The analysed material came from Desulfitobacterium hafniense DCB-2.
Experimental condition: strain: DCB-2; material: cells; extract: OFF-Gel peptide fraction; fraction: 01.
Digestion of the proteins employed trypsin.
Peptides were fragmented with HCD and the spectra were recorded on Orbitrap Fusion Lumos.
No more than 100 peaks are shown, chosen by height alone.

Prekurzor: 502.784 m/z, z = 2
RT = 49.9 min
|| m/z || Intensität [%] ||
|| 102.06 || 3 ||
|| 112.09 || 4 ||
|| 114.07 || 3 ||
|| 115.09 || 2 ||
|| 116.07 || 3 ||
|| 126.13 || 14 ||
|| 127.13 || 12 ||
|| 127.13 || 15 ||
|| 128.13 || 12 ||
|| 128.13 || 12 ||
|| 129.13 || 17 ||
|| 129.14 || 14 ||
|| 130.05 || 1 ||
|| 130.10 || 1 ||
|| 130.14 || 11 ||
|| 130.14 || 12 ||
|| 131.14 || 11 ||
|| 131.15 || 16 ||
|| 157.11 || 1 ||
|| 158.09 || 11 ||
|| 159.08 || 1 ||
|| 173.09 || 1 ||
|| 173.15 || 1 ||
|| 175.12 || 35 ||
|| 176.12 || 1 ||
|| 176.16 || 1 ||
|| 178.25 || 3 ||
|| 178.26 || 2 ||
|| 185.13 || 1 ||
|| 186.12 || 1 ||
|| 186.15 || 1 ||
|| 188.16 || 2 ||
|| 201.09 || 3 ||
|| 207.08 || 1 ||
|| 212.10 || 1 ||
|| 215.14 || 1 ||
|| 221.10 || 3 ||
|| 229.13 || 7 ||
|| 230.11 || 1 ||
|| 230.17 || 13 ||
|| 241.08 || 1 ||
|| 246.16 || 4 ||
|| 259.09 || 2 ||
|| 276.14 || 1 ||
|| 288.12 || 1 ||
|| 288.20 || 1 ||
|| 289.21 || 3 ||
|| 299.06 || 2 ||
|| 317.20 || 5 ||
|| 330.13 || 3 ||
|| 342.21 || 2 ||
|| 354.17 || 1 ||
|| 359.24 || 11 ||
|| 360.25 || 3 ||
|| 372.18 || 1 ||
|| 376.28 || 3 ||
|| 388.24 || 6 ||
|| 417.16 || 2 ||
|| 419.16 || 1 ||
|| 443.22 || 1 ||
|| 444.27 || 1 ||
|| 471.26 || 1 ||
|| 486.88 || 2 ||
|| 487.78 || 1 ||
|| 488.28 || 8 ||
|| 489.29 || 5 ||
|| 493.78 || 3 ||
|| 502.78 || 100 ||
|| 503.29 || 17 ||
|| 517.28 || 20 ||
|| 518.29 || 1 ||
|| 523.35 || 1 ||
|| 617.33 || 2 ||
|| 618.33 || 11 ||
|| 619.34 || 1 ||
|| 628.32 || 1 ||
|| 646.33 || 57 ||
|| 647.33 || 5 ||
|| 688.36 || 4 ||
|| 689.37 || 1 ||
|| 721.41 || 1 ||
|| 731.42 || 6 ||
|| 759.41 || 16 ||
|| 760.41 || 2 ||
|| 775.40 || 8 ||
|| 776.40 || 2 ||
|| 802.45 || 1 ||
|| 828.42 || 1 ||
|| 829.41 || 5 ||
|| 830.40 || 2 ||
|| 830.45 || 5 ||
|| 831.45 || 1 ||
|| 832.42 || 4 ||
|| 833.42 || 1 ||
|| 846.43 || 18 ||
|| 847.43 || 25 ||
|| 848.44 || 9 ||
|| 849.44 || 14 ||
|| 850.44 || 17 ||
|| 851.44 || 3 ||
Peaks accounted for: 175.12 [y1], 246.16 [y2], 359.24 [y3], 488.28 [y4], 617.33 [y5], 688.36 [y6], 317.20 [b1], 388.24 [b2], 517.28 [b3], 646.33 [b4], 759.41 [b5], 830.45 [b6], 157.11 [y1-H2O], 158.09 [y1-NH3], 229.13 [y2-NH3], 342.21 [y3-NH3], 471.26 [y4-NH3], 628.32 [b4-H2O], 289.21 [a1], 618.33 [a4], 731.42 [a5], 802.45 [a6], 493.78 [precursor-H2O++], 502.78 [precursor++], 173.09 [AE-CO internal], 185.13 [IA internal], 201.09 [AE internal], 241.08 [EE-H2O internal], 259.09 [EE internal], 330.13 [AEE internal], 354.17 [EEI-H2O internal], 372.18 [EEI internal], 443.22 [AEEI internal], 102.06 [Imm-E], 112.09 [Imm-R-NH3], 230.17 [intact tag], 126.13 [tag reporter], 127.13 [tag reporter], 127.13 [tag reporter], 128.13 [tag reporter], 128.13 [tag reporter], 129.13 [tag reporter], 129.14 [tag reporter], 130.14 [tag reporter], 130.14 [tag reporter], 131.14 [tag reporter], 131.15 [tag reporter], 176.12 [y1 13C], 360.25 [y3 13C], 489.29 [y4 13C], 503.29 [precursor++ 13C], 518.29 [b3 13C], 619.34 [a4 13C], 647.33 [b4 13C], 689.37 [y6 13C], 760.41 [b5 13C], 831.45 [b6 13C]
Best candidate: [+229.1629]-SAEEIAR, probability 0.99
Modified residues: a TMT 6/10/11-plex tag on the N-terminus
Formula: C39[13C]4H74N11[15N]O15
Theoretical neutral mass: 1003.5501 Da
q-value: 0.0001
Protein: Peptidase M24 (Dhaf_2855, B8FXF9)